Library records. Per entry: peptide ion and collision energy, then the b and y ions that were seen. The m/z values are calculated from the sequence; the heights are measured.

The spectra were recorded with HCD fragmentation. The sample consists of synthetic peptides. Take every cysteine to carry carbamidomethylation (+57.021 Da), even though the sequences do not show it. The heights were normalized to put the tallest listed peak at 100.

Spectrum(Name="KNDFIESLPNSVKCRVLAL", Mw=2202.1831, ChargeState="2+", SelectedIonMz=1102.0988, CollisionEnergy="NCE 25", peakList={1369.798: (10, "y12"), 1256.714: (86, "y11"), 1038.051: (36, "y18^2"), 1036.552: (100, "b18^2"), 1001.033: (80, "b17^2"), 981.030: (27, "y17^2"), 947.483: (71, "b8"), 944.491: (21, "b16^2"), 923.516: (33, "y16^2"), 894.957: (9, "b15^2"), 859.518: (19, "y7"), 834.399: (12, "b7"), 747.367: (26, "b6"), 731.423: (9, "y6"), 618.325: (21, "b5"), 505.241: (7, "b4"), 358.172: (21, "b3")})

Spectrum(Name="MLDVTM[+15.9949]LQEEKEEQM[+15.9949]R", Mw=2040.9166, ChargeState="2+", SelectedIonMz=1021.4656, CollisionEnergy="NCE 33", peakList={1335.621: (17, "y10"), 1222.537: (38, "y9"), 1094.478: (16, "y8"), 965.436: (17, "y7"), 948.453: (13, "b8"), 899.403: (9, "y14^2"), 836.393: (13, "y6"), 708.298: (14, "y5"), 707.310: (12, "b6"), 668.314: (9, "y10^2"), 579.255: (12, "y4"), 560.275: (11, "b5"), 459.227: (12, "b4"), 450.213: (11, "y3"), 360.159: (100, "b3"), 245.132: (13, "b2"), 175.119: (28, "y1")})

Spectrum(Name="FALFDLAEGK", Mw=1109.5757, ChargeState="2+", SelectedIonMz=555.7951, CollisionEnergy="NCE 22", peakList={963.515: (19, "y9"), 907.456: (3, "b8"), 892.477: (100, "y8"), 779.393: (84, "y7"), 778.413: (2, "b7"), 707.376: (2, "b6"), 632.325: (35, "y6"), 594.292: (3, "b5"), 517.298: (9, "y5"), 482.261: (2, "y9^2"), 479.265: (5, "b4"), 446.742: (36, "y8^2"), 404.214: (7, "y4"), 390.200: (1, "y7^2"), 333.177: (3, "y3"), 332.197: (33, "b3"), 219.113: (92, "b2"), 204.134: (8, "y2"), 147.113: (1, "y1")})

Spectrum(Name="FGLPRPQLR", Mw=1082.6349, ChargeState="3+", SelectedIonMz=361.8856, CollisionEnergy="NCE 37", peakList={513.314: (100, "y4"), 468.791: (41, "y8^2"), 440.280: (6, "y7^2"), 416.262: (5, "y3"), 383.738: (50, "y6^2"), 288.203: (10, "y2"), 257.161: (4, "y4^2"), 205.097: (12, "b2"), 175.119: (65, "y1")})

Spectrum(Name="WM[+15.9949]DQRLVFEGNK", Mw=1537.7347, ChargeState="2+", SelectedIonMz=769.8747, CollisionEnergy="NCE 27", peakList={1392.636: (19, "b11"), 1278.594: (25, "b10"), 1221.572: (69, "b9"), 1205.627: (26, "y10"), 1092.530: (40, "b8"), 1090.600: (34, "y9"), 945.461: (77, "b7"), 846.393: (13, "b6"), 806.441: (9, "y7"), 733.309: (10, "b5"), 696.822: (10, "b11^2"), 693.357: (12, "y6"), 676.835: (19, "y11^2"), 639.800: (13, "b10^2"), 603.317: (13, "y10^2"), 594.288: (68, "y5"), 545.804: (79, "y9^2"), 473.234: (7, "b7^2"), 449.149: (30, "b3"), 447.220: (37, "y4"), 334.122: (17, "b2"), 318.177: (100, "y3"), 261.156: (31, "y2"), 147.113: (30, "y1")})

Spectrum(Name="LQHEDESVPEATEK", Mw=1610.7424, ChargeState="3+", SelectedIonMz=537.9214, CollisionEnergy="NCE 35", peakList={938.421: (3, "b8"), 839.353: (28, "b7"), 773.404: (3, "y7"), 752.321: (9, "b6"), 674.336: (100, "y6"), 623.278: (9, "b5"), 577.283: (17, "y5"), 508.251: (7, "b4"), 448.240: (20, "y4"), 420.180: (7, "b7^2"), 379.209: (9, "b3"), 377.203: (9, "y3"), 376.664: (3, "b6^2"), 337.671: (70, "y6^2"), 312.143: (2, "b5^2"), 276.155: (5, "y2"), 242.150: (2, "b2"), 147.113: (11, "y1")})

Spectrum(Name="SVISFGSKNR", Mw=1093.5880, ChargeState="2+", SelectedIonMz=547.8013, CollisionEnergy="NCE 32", peakList={920.484: (1, "b9"), 908.495: (52, "y8"), 795.411: (100, "y7"), 708.379: (38, "y6"), 561.310: (46, "y5"), 504.289: (11, "y4"), 504.285: (11, "y9^2"), 454.751: (62, "y8^2"), 417.257: (3, "y3"), 398.209: (37, "y7^2"), 387.224: (6, "b4"), 354.693: (16, "y6^2"), 300.192: (12, "b3"), 289.162: (3, "y2"), 281.159: (2, "y5^2"), 187.108: (45, "b2"), 175.119: (4, "y1")})

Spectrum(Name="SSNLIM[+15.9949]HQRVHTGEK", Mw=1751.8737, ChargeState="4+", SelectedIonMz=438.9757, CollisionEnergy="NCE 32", peakList={1091.570: (5, "y9"), 954.512: (7, "y8"), 732.891: (33, "y12^2"), 676.349: (75, "y11^2"), 619.807: (100, "y10^2"), 571.283: (32, "y5"), 555.955: (6, "y14^3"), 546.289: (74, "y9^2"), 526.944: (6, "y13^3"), 488.930: (26, "y12^3"), 477.759: (29, "y8^2"), 451.235: (15, "y11^3"), 434.225: (46, "y4"), 413.730: (6, "y7^2"), 413.540: (12, "y10^3"), 402.198: (5, "b4"), 364.528: (8, "y9^3"), 333.177: (26, "y3"), 289.114: (5, "b3"), 175.071: (45, "b2"), 147.113: (74, "y1")})

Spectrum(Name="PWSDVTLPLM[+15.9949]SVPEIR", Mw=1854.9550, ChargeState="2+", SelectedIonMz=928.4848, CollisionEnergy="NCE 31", peakList={1572.830: (16, "y14"), 1485.798: (5, "y13"), 1370.771: (5, "y12"), 1271.703: (31, "y11"), 1170.655: (16, "y10"), 1156.571: (3, "b10"), 1057.571: (100, "y9"), 847.434: (5, "y7"), 799.398: (14, "b7"), 700.399: (9, "y6"), 686.314: (12, "b6"), 613.367: (3, "y5"), 585.267: (27, "b5"), 529.289: (16, "y9^2"), 514.298: (32, "y4"), 486.198: (50, "b4"), 371.171: (15, "b3"), 288.203: (10, "y2"), 284.139: (41, "b2"), 175.119: (7, "y1")})

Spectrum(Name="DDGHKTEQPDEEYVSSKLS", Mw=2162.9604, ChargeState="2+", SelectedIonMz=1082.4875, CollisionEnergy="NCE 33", peakList={1381.550: (12, "b12"), 1253.590: (35, "y11"), 1252.508: (8, "b11"), 1123.465: (13, "b10"), 1041.510: (13, "y9"), 1029.966: (38, "b18^2"), 1024.974: (8, "y18^2"), 973.424: (27, "b17^2"), 967.461: (13, "y17^2"), 911.385: (100, "b8"), 865.861: (14, "b15^2"), 822.345: (16, "b14^2"), 772.810: (55, "b13^2"), 691.279: (77, "b12^2"), 654.284: (32, "b6"), 626.757: (18, "b11^2"), 620.361: (18, "y6"), 562.236: (9, "b10^2"), 553.237: (92, "b5"), 521.293: (47, "y5"), 434.261: (34, "y4"), 425.142: (86, "b4"), 347.229: (45, "y3"), 219.134: (6, "y2"), 110.071: (39, "H immonium")})

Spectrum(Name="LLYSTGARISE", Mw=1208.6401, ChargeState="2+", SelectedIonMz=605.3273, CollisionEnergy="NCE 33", peakList={1096.563: (10, "y10"), 1062.594: (1, "b10"), 983.479: (100, "y9"), 975.562: (1, "b9"), 862.478: (2, "b8"), 820.416: (79, "y8"), 733.384: (51, "y7"), 632.336: (49, "y6"), 578.318: (1, "b5"), 575.315: (7, "y5"), 548.785: (1, "y10^2"), 504.278: (4, "y4"), 492.243: (4, "y9^2"), 477.271: (3, "b4"), 431.743: (1, "b8^2"), 410.712: (1, "y8^2"), 390.239: (6, "b3"), 367.196: (2, "y7^2"), 348.177: (1, "y3"), 316.672: (1, "y6^2"), 235.092: (8, "y2"), 227.175: (82, "b2"), 148.060: (7, "y1")})

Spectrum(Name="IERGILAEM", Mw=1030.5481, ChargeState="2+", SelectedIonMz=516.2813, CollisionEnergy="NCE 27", peakList={918.471: (4, "y8"), 882.504: (100, "b8"), 789.429: (5, "y7"), 753.462: (97, "b7"), 682.425: (52, "b6"), 569.341: (21, "b5"), 463.222: (3, "y4"), 456.257: (1, "b4"), 441.756: (11, "b8^2"), 399.235: (3, "b3"), 377.235: (4, "b7^2"), 350.138: (7, "y3"), 341.716: (2, "b6^2"), 285.174: (1, "b5^2"), 279.101: (14, "y2"), 243.134: (2, "b2"), 150.058: (70, "y1")})